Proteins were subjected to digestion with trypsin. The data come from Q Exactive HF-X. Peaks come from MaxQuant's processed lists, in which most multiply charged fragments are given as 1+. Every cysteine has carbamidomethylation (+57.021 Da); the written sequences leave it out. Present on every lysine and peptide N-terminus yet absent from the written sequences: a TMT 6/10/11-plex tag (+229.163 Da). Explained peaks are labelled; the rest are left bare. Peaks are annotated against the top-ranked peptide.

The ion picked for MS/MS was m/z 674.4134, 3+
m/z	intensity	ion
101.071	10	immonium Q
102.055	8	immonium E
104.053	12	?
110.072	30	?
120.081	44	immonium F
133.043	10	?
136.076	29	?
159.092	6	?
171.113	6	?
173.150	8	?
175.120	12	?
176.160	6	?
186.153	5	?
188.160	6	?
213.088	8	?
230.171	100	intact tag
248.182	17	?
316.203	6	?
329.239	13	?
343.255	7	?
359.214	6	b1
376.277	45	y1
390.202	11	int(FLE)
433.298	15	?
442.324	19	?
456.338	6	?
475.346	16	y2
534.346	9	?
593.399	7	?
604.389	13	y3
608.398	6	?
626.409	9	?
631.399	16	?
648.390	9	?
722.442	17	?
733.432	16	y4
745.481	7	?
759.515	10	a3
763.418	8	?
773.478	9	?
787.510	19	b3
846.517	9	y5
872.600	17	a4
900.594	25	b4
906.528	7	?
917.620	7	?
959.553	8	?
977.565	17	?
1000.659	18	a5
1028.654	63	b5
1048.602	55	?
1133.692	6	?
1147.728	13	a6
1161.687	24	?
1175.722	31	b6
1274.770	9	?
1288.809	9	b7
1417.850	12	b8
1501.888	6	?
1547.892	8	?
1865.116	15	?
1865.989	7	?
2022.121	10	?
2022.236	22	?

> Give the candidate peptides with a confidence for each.
EKALQFLEEVK
Confidence in the match: very high

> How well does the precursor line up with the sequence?
By calculation the m/z is 674.4132, which means an error of +0.3 ppm.

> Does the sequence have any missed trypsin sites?
Missed cleavage count: 1; located after K2.

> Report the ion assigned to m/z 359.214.
m/z 359.214 is assigned as b1, that is, the first residue (E), charge 1+.